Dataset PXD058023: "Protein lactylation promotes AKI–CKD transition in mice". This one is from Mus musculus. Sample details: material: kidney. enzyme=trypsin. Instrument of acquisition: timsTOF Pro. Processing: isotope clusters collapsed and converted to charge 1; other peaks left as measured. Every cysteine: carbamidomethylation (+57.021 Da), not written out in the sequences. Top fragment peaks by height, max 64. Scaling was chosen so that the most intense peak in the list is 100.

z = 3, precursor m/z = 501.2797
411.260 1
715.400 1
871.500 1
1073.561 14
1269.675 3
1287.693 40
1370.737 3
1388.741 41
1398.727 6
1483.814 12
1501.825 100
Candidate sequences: {"LTK(hib)SDRPELTGAK": "40%"}
Matched peaks: [(411.26, "b3-H2O"), (715.40, "y7"), (871.50, "y8"), (1073.56, "y10"), (1269.68, "y11-H2O"), (1287.69, "y11"), (1370.74, "y12-H2O"), (1388.74, "y12"), (1501.83, "prec")]